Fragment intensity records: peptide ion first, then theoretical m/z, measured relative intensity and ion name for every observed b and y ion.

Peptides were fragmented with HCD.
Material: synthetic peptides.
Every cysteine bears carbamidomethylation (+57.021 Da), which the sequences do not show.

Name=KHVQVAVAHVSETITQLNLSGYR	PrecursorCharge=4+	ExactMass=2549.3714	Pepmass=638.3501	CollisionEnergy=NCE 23
• pk 175.12 33 [y(1)]
• pk 338.18 7 [y(2)]
• pk 355.19 10 [y(6)²⁺]
• pk 395.20 23 [y(3)]
• pk 411.73 15 [y(7)²⁺]
• pk 462.92 10 [b(13)³⁺]
• pk 482.24 91 [y(4)]
• pk 526.28 16 [y(9)²⁺]
• pk 534.30 19 [b(15)³⁺]
• pk 573.30 9 [y(15)³⁺]
• pk 595.32 60 [y(5)]
• pk 614.68 34 [b(17)³⁺]
• pk 633.35 37 [y(11)²⁺]
• pk 643.35 22 [b(12)²⁺]
• pk 690.39 32 [b(19)³⁺]
• pk 693.88 54 [b(13)²⁺]
• pk 709.36 100 [y(6)]
• pk 750.42 95 [b(14)²⁺]
• pk 800.94 34 [b(15)²⁺]
• pk 808.10 13 [y(22)³⁺]
• pk 822.45 38 [y(7)]
• pk 864.97 96 [b(16)²⁺]
• pk 921.52 20 [b(17)²⁺]
• pk 978.54 18 [b(18)²⁺]
$$$$

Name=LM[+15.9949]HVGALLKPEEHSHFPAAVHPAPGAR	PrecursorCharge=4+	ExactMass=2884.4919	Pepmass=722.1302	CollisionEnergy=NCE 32
• pk 175.12 11 [y(1)]
• pk 200.62 2 [y(4)²⁺]
• pk 261.13 10 [b(2)]
• pk 284.66 6 [y(6)²⁺]
• pk 316.18 2 [y(10)³⁺]
• pk 327.20 2 [b(9)³⁺]
• pk 353.19 13 [y(7)²⁺]
• pk 398.19 18 [b(3)]
• pk 400.23 17 [y(4)]
• pk 471.27 7 [y(5)]
• pk 497.25 11 [b(4)]
• pk 522.29 15 [y(11)²⁺]
• pk 554.28 2 [b(5)]
• pk 568.32 100 [y(6)]
• pk 595.83 5 [y(12)²⁺]
• pk 625.31 4 [b(6)]
• pk 636.32 13 [y(18)³⁺]
• pk 664.35 3 [y(13)²⁺]
• pk 679.01 3 [y(19)³⁺]
• pk 705.38 18 [y(7)]
• pk 707.87 4 [y(14)²⁺]
• pk 716.71 7 [y(20)³⁺]
• pk 738.40 5 [b(7)]
• pk 776.40 3 [y(15)²⁺]
• pk 797.09 14 [y(23)³⁺]
• pk 804.45 3 [y(8)]
• pk 830.11 4 [y(24)³⁺]
• pk 921.97 3 [b(16)²⁺]
• pk 953.97 14 [y(18)²⁺]
• pk 1043.57 21 [y(11)]
$$$$

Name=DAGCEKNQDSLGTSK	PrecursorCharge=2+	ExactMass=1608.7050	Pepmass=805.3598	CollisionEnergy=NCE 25
• pk 147.11 7 [y(1)]
• pk 187.07 3 [b(2)]
• pk 234.14 22 [y(2)]
• pk 244.09 3 [b(3)]
• pk 335.19 10 [y(3)]
• pk 392.21 27 [y(4)]
• pk 404.12 8 [b(4)]
• pk 505.30 7 [y(5)]
• pk 533.17 12 [b(5)]
• pk 553.21 3 [b(10)²⁺]
• pk 592.33 39 [y(6)]
• pk 603.80 2 [y(11)²⁺]
• pk 661.26 6 [b(6)]
• pk 683.82 15 [y(12)²⁺]
• pk 688.79 3 [b(13)²⁺]
• pk 707.36 8 [y(7)]
• pk 712.33 47 [y(13)²⁺]
• pk 732.31 2 [b(14)²⁺]
• pk 747.85 100 [y(14)²⁺]
• pk 775.30 8 [b(7)]
• pk 835.42 9 [y(8)]
• pk 903.36 6 [b(8)]
• pk 949.46 34 [y(9)]
• pk 1018.39 27 [b(9)]
• pk 1077.55 15 [y(10)]
• pk 1105.42 4 [b(10)]
• pk 1206.60 9 [y(11)]
• pk 1218.51 13 [b(11)]
• pk 1275.53 5 [b(12)]
• pk 1376.57 6 [b(13)]
• pk 1463.61 4 [b(14)]
$$$$

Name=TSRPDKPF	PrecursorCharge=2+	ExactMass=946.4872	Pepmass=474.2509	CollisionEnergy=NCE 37
• pk 166.09 2 [y(1)]
• pk 189.09 5 [b(2)]
• pk 263.14 100 [y(2)]
• pk 343.19 3 [b(6)²⁺]
• pk 345.19 28 [b(3)]
• pk 391.71 12 [b(7)²⁺]
• pk 557.27 69 [b(5)]
• pk 685.36 76 [b(6)]
• pk 759.41 3 [y(6)]
• pk 846.45 3 [y(7)]
$$$$

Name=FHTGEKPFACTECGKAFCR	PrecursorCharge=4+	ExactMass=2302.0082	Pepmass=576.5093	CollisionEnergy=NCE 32
• pk 175.12 19 [y(1)]
• pk 285.13 99 [b(2)]
• pk 335.15 13 [y(2)]
• pk 386.18 10 [b(3)]
• pk 449.70 19 [y(7)²⁺]
• pk 482.22 26 [y(3)]
• pk 514.23 5 [y(8)²⁺]
• pk 535.23 65 [y(13)³⁺]
• pk 553.26 57 [y(4)]
• pk 564.75 12 [y(9)²⁺]
• pk 572.25 61 [b(5)]
• pk 577.93 10 [y(14)³⁺]
• pk 639.95 13 [y(16)³⁺]
• pk 644.77 33 [y(10)²⁺]
• pk 673.63 68 [y(17)³⁺]
• pk 680.28 50 [y(11)²⁺]
• pk 700.34 8 [b(6)]
• pk 738.37 22 [y(6)]
• pk 753.82 39 [y(12)²⁺]
• pk 802.34 100 [y(13)²⁺]
• pk 866.39 10 [y(14)²⁺]
• pk 898.40 24 [y(7)]
• pk 1027.44 10 [y(8)]
• pk 1128.49 9 [y(9)]
• pk 1288.52 7 [y(10)]
• pk 1359.56 6 [y(11)]
$$$$

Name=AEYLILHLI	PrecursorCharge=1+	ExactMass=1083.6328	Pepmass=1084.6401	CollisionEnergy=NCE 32
• pk 201.09 10 [b(2)]
• pk 245.19 8 [y(2)]
• pk 364.15 76 [b(3)]
• pk 382.24 80 [y(3)]
• pk 477.23 100 [b(4)]
• pk 495.33 33 [y(4)]
• pk 590.32 81 [b(5)]
• pk 703.40 37 [b(6)]
• pk 840.46 72 [b(7)]
• pk 953.55 46 [b(8)]
$$$$

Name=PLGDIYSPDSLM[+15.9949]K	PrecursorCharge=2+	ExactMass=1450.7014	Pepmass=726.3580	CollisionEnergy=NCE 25
• pk 147.11 16 [y(1)]
• pk 211.14 62 [b(2)]
• pk 268.17 24 [b(3)]
• pk 294.15 17 [y(2)]
• pk 383.19 84 [b(4)]
• pk 494.26 20 [y(4)]
• pk 496.28 55 [b(5)]
• pk 659.34 44 [b(6)]
• pk 677.83 11 [y(12)²⁺]
• pk 706.34 57 [y(6)]
• pk 746.37 20 [b(7)]
• pk 793.38 63 [y(7)]
• pk 956.44 100 [y(8)]
• pk 958.45 19 [b(9)]
• pk 1069.52 23 [y(9)]
• pk 1184.55 10 [y(10)]
• pk 1241.57 69 [y(11)]
• pk 1354.66 13 [y(12)]
$$$$

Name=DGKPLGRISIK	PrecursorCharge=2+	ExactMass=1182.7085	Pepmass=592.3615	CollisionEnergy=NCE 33
• pk 147.11 8 [y(1)]
• pk 173.06 1 [b(2)]
• pk 260.20 2 [y(2)]
• pk 301.15 5 [b(3)]
• pk 347.23 1 [y(3)]
• pk 362.71 1 [b(7)²⁺]
• pk 393.76 1 [y(7)²⁺]
• pk 398.20 2 [b(4)]
• pk 442.29 19 [y(8)²⁺]
• pk 460.31 1 [y(4)]
• pk 462.77 2 [b(9)²⁺]
• pk 506.34 4 [y(9)²⁺]
• pk 511.29 1 [b(5)]
• pk 519.31 5 [b(10)²⁺]
• pk 534.85 15 [y(10)²⁺]
• pk 616.41 1 [y(5)]
• pk 673.44 6 [y(6)]
• pk 724.41 1 [b(7)]
• pk 786.52 5 [y(7)]
• pk 837.49 1 [b(8)]
• pk 883.57 100 [y(8)]
• pk 924.53 2 [b(9)]
• pk 1037.61 3 [b(10)]
$$$$

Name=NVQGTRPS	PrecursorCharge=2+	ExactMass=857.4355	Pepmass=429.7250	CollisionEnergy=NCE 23
• pk 203.10 12 [y(2)]
• pk 214.12 27 [b(2)]
• pk 323.17 8 [y(6)²⁺]
• pk 342.18 7 [b(3)]
• pk 372.70 6 [y(7)²⁺]
• pk 460.25 4 [y(4)]
• pk 517.27 44 [y(5)]
• pk 645.33 100 [y(6)]
• pk 656.35 6 [b(6)]
$$$$

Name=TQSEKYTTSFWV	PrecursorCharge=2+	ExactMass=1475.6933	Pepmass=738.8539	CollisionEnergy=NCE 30
• pk 118.09 4 [y(1)]
• pk 230.11 79 [b(2)]
• pk 304.17 100 [y(2)]
• pk 317.15 9 [b(3)]
• pk 446.19 9 [b(4)]
• pk 451.23 5 [y(3)]
• pk 538.27 3 [y(4)]
• pk 574.28 12 [b(5)]
• pk 680.31 16 [b(11)²⁺]
• pk 737.35 22 [b(6)]
• pk 838.39 14 [b(7)]
• pk 903.42 5 [y(7)]
• pk 939.44 15 [b(8)]
• pk 1026.47 24 [b(9)]
• pk 1173.54 62 [b(10)]
• pk 1247.59 13 [y(10)]
• pk 1359.62 4 [b(11)]
$$$$

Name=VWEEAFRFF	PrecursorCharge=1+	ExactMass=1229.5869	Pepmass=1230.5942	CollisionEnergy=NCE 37
• pk 166.09 5 [y(1)]
• pk 286.15 100 [b(2)]
• pk 313.15 17 [y(2)]
• pk 415.20 52 [b(3)]
• pk 469.26 13 [y(3)]
• pk 544.24 27 [b(4)]
• pk 615.28 15 [b(5)]
• pk 687.36 42 [y(5)]
• pk 762.35 4 [b(6)]
• pk 816.40 27 [y(6)]
• pk 918.45 33 [b(7)]
• pk 945.45 4 [y(7)]
• pk 1065.52 4 [b(8)]
• pk 1131.53 5 [y(8)]
$$$$

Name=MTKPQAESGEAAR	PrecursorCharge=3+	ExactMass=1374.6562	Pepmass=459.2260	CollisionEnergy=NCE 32
• pk 175.12 20 [y(1)]
• pk 233.10 8 [b(2)]
• pk 246.16 7 [y(2)]
• pk 295.65 2 [y(6)²⁺]
• pk 317.19 38 [y(3)]
• pk 446.24 19 [y(4)]
• pk 503.26 45 [y(5)]
• pk 508.24 79 [y(10)²⁺]
• pk 572.29 36 [y(11)²⁺]
• pk 586.30 2 [b(5)]
• pk 590.29 100 [y(6)]
• pk 622.82 14 [y(12)²⁺]
• pk 657.34 6 [b(6)]
• pk 719.33 28 [y(7)]
• pk 786.38 2 [b(7)]
• pk 790.37 47 [y(8)]
• pk 918.43 15 [y(9)]
• pk 1015.48 62 [y(10)]
$$$$

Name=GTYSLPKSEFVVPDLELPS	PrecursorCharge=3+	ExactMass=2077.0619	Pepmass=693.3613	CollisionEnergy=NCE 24
• pk 106.05 2 [y(1)]
• pk 159.08 1 [b(2)]
• pk 203.10 100 [y(2)]
• pk 316.19 10 [y(3)]
• pk 522.26 1 [b(5)]
• pk 555.78 2 [b(10)²⁺]
• pk 558.31 1 [y(5)]
• pk 605.31 10 [b(11)²⁺]
• pk 654.85 5 [b(12)²⁺]
• pk 770.39 10 [y(7)]
• pk 778.91 2 [y(14)²⁺]
• pk 817.43 1 [b(15)²⁺]
• pk 869.46 3 [y(8)]
• pk 881.95 3 [b(16)²⁺]
• pk 938.49 2 [b(17)²⁺]
• pk 1110.55 4 [b(10)]
• pk 1209.61 7 [b(11)]
• pk 1308.68 12 [b(12)]
$$$$